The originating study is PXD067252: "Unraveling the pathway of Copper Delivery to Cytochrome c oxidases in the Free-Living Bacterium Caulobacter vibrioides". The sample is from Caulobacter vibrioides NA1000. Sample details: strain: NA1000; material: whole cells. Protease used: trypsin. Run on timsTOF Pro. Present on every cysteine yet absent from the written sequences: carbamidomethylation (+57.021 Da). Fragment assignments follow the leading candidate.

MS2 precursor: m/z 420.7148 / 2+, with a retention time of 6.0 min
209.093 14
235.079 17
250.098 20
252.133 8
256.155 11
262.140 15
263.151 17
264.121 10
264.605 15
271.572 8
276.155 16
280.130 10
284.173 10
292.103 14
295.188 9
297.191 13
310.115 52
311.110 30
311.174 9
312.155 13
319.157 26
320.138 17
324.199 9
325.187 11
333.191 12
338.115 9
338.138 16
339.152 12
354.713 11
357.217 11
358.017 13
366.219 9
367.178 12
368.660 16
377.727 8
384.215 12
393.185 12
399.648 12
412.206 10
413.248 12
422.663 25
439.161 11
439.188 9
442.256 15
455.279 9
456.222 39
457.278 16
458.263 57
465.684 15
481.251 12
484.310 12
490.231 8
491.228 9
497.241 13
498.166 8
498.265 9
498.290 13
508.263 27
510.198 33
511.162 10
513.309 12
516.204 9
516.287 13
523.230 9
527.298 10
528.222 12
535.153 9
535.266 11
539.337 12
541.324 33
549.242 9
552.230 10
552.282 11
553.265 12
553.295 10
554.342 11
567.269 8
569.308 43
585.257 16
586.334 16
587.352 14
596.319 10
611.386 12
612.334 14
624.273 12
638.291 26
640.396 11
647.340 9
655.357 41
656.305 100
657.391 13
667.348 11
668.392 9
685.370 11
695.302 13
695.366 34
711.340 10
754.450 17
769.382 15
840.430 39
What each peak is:
262.140: y2
319.157: y3
456.222: y4
585.257: y5
656.305: y6
769.382: y7
439.188: y4-NH3
638.291: y6-H2O
320.138: y6-NH3 2+
412.206: parent-NH3 2+
Call: ALAEHGDK, 0.99
Monoisotopic mass: 839.4137 Da; Mass error: +1.6 ppm; Explained intensity: 17%; Bonds covered: 6 of 7; Species: Caulobacter vibrioides; Stretches of unproven order: D7-K8